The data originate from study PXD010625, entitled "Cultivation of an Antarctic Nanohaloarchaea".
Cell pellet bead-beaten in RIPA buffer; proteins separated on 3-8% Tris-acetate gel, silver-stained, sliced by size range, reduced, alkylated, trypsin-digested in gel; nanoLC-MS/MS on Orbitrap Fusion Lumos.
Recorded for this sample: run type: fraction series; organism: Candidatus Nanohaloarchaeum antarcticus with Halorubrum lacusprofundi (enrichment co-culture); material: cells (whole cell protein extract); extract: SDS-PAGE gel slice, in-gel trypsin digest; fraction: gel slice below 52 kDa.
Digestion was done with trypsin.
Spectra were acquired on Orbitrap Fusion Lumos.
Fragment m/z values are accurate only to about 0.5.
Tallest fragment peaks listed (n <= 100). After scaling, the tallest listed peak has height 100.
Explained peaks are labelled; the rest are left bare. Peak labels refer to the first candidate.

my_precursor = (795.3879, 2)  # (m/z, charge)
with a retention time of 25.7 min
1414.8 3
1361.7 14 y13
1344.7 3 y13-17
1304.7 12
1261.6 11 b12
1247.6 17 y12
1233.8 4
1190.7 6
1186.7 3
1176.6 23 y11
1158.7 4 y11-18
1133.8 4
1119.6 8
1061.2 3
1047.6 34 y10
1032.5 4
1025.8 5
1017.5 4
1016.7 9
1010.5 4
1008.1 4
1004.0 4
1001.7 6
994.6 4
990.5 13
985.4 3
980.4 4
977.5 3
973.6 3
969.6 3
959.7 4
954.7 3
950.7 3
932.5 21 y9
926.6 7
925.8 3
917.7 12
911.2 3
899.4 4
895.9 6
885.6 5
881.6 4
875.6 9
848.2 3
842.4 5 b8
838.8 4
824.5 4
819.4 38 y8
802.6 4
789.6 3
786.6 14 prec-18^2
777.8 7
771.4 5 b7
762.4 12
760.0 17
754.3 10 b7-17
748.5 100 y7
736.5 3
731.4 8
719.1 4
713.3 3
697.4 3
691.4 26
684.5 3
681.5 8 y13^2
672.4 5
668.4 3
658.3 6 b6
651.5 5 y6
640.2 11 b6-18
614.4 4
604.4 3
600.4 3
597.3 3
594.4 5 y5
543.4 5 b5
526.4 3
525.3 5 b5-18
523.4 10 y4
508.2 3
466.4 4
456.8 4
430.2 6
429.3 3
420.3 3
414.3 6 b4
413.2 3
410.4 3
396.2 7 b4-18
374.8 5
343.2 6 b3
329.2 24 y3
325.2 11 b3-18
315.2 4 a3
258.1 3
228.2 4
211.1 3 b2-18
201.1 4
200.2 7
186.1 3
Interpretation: EVNAEDLAPGAH(cam)PGR (confidence 0.90)
Mods: carbamidomethylation on H12
Theoretical neutral mass: 1588.7594 Da
Backbone bonds with an ion: 11 of 14